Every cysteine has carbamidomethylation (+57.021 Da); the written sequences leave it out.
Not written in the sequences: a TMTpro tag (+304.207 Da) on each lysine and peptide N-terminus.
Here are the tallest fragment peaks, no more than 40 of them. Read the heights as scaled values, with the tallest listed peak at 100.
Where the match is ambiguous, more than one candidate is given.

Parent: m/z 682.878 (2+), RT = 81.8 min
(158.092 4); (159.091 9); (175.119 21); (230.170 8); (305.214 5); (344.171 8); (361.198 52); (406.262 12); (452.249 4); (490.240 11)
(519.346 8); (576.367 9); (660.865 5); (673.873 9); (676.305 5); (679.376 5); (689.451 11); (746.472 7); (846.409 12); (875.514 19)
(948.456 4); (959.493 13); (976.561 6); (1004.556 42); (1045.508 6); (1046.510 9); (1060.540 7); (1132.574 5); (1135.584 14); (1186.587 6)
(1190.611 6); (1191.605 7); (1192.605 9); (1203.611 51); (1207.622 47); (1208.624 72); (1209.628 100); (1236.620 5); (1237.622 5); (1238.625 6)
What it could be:
- TLGLGEEWR: 99%
Mods: only the fixed ones
Formula: C55[13C]7H98N14[15N]2O18
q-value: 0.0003
Source protein: Multifunctional procollagen lysine hydroxylase and glycosyltransferase LH3 (PLOD3, O60568)
Position in protein: 68-76
Protein's organism: Homo sapiens
Residues the ladder does not order: none
Ion assignments: 158.092 -> y1-NH3, 159.091 -> W immonium, 175.119 -> y1, 305.214 -> whole tag, 344.171 -> y2-NH3, 361.198 -> y2, 406.262 -> b1, 490.240 -> y3, 519.346 -> b2, 576.367 -> b3, 673.873 -> precursor-H2O++, 676.305 -> y5, 689.451 -> b4, 746.472 -> b5, 846.409 -> y7, 875.514 -> b6, 959.493 -> y8, 976.561 -> a7, 1004.556 -> b7

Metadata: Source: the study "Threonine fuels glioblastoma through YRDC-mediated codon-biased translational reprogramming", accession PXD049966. The sample material stems from Homo sapiens. Conditions of this sample: strain: GSC456; material: glioblastoma stem cells; health: glioblastoma; fraction: 04. Proteins were proteolysed with trypsin. Acquired on Orbitrap Fusion Lumos with HCD.